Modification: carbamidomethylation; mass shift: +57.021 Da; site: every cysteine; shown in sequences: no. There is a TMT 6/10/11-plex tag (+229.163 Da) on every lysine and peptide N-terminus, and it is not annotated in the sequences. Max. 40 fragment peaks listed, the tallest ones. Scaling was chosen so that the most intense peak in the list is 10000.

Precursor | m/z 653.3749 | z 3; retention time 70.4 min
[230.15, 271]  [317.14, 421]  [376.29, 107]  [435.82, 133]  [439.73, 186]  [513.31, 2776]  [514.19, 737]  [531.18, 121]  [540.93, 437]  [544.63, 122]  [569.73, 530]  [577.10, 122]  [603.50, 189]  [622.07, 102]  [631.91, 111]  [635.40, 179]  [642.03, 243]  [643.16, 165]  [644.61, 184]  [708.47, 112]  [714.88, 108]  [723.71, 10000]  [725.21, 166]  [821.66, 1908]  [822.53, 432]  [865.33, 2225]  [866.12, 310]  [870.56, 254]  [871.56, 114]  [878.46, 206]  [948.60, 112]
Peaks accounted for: y(2) (230.15), y(3) (317.14), y(5) (513.31), y(6) (870.56), y(8)²⁺ (540.93), y(9)²⁺ (569.73), b(6) (878.46), b(9)²⁺ (723.71), b(11)²⁺ (821.66), b(12)²⁺ (865.33), y(5) iso1 (514.19), y(6) iso1 (871.56)
Plausible peptides:
1. FTSQQGPIKPVSPN | 90%
Modifications: only the fixed ones
Molecular formula: C83[13C]8H146N20[15N]2O25
Calculated monoisotopic mass: 1957.1039 Da
Mass error: -0.5 ppm
Cleavages seen: 6 of 13
Source protein: CTTNBP2 N-terminal-like protein (CTTNBP2NL, Q9P2B4)
Cleavage: one end was not made by the enzyme
Order not shown by the fragments: F1-Q5, P7-I8, P10-V11, P13-N14

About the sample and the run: This sample is of Homo sapiens origin. Sample conditions: fraction: 17. enzyme=trypsin. For these measurements the instrument was Orbitrap Fusion Lumos and fragmentation was done by CID. Fragment masses are of low resolution, good to about 0.5 m/z.